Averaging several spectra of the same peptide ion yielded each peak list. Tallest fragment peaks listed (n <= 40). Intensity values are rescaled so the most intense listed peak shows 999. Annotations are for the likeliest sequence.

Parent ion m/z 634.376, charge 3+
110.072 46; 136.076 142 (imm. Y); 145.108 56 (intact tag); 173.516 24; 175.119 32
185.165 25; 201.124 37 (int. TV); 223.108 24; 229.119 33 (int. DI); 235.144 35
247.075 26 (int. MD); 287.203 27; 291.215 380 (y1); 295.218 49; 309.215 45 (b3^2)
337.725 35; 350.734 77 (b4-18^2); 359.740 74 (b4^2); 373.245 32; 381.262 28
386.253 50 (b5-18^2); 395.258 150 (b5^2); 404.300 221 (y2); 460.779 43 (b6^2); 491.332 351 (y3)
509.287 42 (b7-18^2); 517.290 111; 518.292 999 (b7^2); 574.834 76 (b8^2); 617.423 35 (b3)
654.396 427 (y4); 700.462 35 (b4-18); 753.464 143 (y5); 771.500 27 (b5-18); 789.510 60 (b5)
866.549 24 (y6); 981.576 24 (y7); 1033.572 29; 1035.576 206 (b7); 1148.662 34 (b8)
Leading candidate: [iTRAQ4plex]-K[iTRAQ4plex]TVTAMDIVYSLK[iTRAQ4plex]
Chance of being right: 99%
Formula: C78[13C]9H149N18[15N]3O23S | Theoretical neutral mass: 1900.1069 Da | Stretches of unproven order: K1-V3

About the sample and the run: organism=Plasmodium falciparum. Which fragmentation method? HCD.